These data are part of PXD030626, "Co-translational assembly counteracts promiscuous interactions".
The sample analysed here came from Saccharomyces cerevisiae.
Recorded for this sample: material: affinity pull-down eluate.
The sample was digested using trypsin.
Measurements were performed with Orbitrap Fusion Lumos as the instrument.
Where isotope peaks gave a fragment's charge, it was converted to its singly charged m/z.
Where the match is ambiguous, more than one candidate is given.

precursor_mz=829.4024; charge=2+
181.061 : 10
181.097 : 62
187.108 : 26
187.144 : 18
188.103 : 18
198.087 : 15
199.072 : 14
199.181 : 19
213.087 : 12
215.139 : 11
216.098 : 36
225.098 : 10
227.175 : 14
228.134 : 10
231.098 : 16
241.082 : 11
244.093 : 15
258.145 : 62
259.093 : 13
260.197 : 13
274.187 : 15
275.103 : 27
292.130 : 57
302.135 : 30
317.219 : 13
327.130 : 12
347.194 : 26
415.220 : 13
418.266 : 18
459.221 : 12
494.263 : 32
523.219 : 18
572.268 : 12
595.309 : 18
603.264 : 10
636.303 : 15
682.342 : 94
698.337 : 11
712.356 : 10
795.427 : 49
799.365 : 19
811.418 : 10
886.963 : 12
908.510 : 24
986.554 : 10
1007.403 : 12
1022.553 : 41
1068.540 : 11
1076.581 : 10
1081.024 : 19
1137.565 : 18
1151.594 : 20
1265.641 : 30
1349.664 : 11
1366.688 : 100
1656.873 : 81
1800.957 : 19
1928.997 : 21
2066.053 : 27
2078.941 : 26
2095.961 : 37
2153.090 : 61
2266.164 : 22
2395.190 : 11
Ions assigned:
y3 +AEK: 347.194
y4 +F: 494.263
y5 +T: 595.309
y6 +S: 682.342
y7 +I: 795.427
y8 +L: 908.510
y9 +N: 1022.553
y10 +E: 1151.594
y11 +N: 1265.641
y12 +T: 1366.688
b2 +YQ: 292.130
y2-H2O: 258.145
y12-NH3: 1349.664
b2-NH3: 275.103
Proposed sequence: YQTNENLISTFAEK, very likely, 90%
Modified residues: none | Molecular formula: C73H112N18O26 | Matched intensity: 38% | Cleavages seen: 10 of 13 | From protein: SWI5-dependent HO expression protein 3 (SHE3, P38272) | Location: 252-265 | Organism: Saccharomyces cerevisiae | Termini: one end was not made by the enzyme | Stretches of unproven order: Y1-Q2, A12-K14